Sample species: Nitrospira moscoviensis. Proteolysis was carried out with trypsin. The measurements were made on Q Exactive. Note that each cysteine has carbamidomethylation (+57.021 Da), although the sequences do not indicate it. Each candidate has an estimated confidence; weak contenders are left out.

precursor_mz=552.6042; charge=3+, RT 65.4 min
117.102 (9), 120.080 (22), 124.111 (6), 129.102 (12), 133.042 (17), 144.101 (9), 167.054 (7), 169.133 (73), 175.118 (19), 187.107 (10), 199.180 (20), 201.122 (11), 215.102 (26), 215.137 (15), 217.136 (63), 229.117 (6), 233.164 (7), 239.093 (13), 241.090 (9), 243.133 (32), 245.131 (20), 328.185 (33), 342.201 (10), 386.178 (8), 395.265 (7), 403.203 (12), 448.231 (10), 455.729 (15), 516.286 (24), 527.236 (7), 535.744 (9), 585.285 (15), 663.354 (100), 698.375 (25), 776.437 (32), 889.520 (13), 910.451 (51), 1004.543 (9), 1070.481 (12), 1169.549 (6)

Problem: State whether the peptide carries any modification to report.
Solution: Modifications to report: none.

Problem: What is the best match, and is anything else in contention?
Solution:
#1 LMLEVCPDIHCLR (confidence 99%)

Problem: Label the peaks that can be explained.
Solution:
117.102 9 ?
120.080 22 ?
124.111 6 ?
129.102 12 ?
133.042 17 immonium C(cam)
144.101 9 ?
167.054 7 ?
169.133 73 ?
175.118 19 y1
187.107 10 ?
199.180 20 ?
201.122 11 ?
215.102 26 ?
215.137 15 ?
217.136 63 a2
229.117 6 ?
233.164 7 ?
239.093 13 ?
241.090 9 ?
243.133 32 ?
245.131 20 b2
328.185 33 ?
342.201 10 int LEV
386.178 8 ?
395.265 7 ?
403.203 12 ?
448.231 10 y3
455.729 15 y7^2+
516.286 24 ?
527.236 7 y8-NH3^2+
535.744 9 y8^2+
585.285 15 y4
663.354 100 ?
698.375 25 y5
776.437 32 ?
889.520 13 ?
910.451 51 y7
1004.543 9 ?
1070.481 12 y8
1169.549 6 y9